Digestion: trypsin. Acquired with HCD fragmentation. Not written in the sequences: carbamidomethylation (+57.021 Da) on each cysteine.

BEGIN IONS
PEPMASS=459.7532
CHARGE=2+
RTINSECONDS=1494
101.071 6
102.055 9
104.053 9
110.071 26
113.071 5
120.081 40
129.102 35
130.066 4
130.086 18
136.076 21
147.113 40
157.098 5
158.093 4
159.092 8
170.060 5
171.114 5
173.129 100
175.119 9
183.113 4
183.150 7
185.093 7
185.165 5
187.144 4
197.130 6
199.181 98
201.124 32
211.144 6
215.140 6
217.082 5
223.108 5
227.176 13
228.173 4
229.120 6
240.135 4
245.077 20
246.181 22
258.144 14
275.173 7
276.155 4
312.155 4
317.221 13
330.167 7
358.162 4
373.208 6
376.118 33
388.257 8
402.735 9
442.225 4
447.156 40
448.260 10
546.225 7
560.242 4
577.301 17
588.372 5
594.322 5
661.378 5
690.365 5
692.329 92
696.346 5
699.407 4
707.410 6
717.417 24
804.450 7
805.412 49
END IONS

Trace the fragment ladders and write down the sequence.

Precursor m/z = 459.7532, charge = 2+, neutral mass = 917.492 Da.

y ladder, starting at 19.018 for water plus a proton, read from the C-terminus:
y1 147.113: +128.095 = K
y2 246.181: +99.068 = V
y3 317.221: +71.040 = A
y4 448.260: +131.039 = M
y5 577.301: +129.041 = E
y6 692.329: +115.028 = D
y7 805.412: +113.083 = L/I
What is left from the last y ion to MH+: 113.09 = L/I

Calculated mass 917.489 Da; matched peptide LLDEMAVK. Telling L from I takes more than these masses.

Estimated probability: 99%
Peak assignments:
mz,ion
102.055,Imm-E
104.053,Imm-M
129.102,y1-H2O
130.086,y1-NH3
147.113,y1
199.181,a2
227.176,b2
228.173,y2-H2O
246.181,y2
317.221,y3
358.162,internal-LDE
376.118,internal-DEM
447.156,internal-DEMA
448.260,y4
577.301,y5
692.329,y6
805.412,y7